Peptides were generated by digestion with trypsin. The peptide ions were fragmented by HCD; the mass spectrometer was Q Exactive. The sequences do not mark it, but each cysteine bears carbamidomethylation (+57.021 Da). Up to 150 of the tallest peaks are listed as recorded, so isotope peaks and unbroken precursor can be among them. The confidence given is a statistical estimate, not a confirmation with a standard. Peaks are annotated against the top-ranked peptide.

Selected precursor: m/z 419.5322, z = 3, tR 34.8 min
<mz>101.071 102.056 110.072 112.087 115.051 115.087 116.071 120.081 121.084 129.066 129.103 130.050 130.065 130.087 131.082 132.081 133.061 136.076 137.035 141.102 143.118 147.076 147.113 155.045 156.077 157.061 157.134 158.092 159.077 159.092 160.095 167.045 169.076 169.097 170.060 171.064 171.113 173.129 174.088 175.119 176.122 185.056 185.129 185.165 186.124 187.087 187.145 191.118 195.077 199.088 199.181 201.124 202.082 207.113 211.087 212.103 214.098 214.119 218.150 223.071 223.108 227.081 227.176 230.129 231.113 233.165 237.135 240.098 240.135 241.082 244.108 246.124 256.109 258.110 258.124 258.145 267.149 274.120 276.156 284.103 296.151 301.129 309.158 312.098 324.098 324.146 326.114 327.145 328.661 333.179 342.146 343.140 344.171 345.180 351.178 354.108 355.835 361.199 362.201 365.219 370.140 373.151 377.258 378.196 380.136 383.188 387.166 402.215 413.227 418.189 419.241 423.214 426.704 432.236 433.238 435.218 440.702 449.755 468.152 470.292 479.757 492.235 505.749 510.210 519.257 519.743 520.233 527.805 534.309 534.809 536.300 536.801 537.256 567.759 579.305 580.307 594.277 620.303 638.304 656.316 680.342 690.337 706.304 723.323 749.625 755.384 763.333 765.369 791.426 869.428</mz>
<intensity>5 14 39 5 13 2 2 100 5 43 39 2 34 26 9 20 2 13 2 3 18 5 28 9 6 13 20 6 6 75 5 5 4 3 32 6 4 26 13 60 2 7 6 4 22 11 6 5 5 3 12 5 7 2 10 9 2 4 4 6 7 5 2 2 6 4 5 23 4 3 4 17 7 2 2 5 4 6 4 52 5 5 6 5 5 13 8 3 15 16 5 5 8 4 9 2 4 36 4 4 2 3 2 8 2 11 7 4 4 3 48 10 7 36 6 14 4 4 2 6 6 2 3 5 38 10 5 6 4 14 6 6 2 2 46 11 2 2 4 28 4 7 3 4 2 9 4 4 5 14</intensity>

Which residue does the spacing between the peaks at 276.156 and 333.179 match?
Observed difference: 57.023. Matching residue: glycine (G). Residue mass: 57.021.

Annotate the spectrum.
  147.113 y1
  276.156 y2
  333.179 y3
  519.257 y4
  656.316 y5
  328.661 y5²⁺
  755.384 y6
  378.196 y6²⁺
  869.428 y7
  435.218 y7²⁺
  202.082 b2
  129.103 y1-H2O
  130.087 y1-NH3
  258.145 y2-H2O
  638.304 y5-H2O
  426.704 y7-NH3²⁺
  519.743 y8-NH3²⁺
  185.056 b2-NH3
  174.088 a2
  351.178 internal-NVH
  373.151 internal-WGE
  423.214 internal-VHW
  510.210 internal-HWGE
  537.256 internal-WNVH
  102.056 imm(E)
  110.072 imm(H)
  159.092 imm(W)
  160.095 imm(W) M+1

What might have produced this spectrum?
NSWNVHWGEK [confident]

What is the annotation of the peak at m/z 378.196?
Assignment for m/z 378.196: y6²⁺, i.e. the last 6 residues (VHWGEK), charge 2+.